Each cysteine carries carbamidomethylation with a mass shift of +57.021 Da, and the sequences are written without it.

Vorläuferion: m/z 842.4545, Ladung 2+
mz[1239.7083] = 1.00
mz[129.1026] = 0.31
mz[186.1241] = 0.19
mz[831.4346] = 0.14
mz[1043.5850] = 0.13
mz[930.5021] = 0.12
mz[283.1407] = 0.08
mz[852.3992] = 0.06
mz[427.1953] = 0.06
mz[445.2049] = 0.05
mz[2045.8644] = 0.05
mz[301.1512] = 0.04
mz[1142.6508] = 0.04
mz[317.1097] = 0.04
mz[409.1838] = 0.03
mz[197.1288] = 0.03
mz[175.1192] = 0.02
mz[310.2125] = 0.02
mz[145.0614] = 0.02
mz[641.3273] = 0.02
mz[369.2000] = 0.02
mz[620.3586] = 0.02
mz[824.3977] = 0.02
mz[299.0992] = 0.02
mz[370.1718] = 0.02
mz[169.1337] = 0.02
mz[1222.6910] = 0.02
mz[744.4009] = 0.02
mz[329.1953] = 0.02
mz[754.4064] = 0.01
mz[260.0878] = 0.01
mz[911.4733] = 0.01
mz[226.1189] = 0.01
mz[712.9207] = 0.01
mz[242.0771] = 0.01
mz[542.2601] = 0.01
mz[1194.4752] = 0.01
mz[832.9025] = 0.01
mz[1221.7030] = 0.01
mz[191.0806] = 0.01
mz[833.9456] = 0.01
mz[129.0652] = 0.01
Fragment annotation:
| m/z | ion |
|---|---|
| 1239.71 | y12+ |
| 186.12 | internal GK |
| 831.43 | y8+ |
| 1043.59 | y10+ |
| 930.50 | y9+ |
| 427.20 | b5-H2O+ |
| 445.20 | b5+ |
| 301.15 | internal DGK |
| 1142.65 | y11+ |
| 317.11 | b4+ |
| 197.13 | internal PV |
| 175.12 | y1+ |
| 310.21 | internal PVL |
| 145.06 | b2+ |
| 641.33 | b7+ |
| 369.20 | b8-NH3++ |
| 620.36 | y12++ |
| 299.10 | b4-H2O+ |
| 169.13 | internal PV-CO |
| 1222.69 | y12-NH3+ |
| 744.40 | y7+ |
| 329.20 | y3+ |
| 754.41 | b8+ |
| 260.09 | b3+ |
| 712.92 | y14++ |
| 242.08 | b3-H2O+ |
| 542.26 | b6+ |
| 1221.70 | y12-H2O+ |
| 833.95 | precursor-NH3++ |
Potential peptides:
1. GSDGKPVLVSNTSIGPR, almost certain
Elemental formula: C71H122N22O25
Precursor error: -0.4 ppm
Matched intensity: 77%
Cleavages seen: 11 of 16
Source protein: V8-like Glu-specific endopeptidase (SRIMR7_10225, A0ABY3YWU0)
Precursor neutral mass: 1682.894 Da
Order taken from the database: G1-S2, N11-I14, G15-P16

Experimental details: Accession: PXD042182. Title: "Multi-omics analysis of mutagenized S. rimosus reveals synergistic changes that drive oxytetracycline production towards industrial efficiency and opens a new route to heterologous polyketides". Sample organism: Streptomyces rimosus subsp. rimosus. The protease used was trypsin. The mass spectrometer used for acquisition was Q Exactive HF. Fragment peaks have been charge-reduced to 1+ wherever their charge could be determined.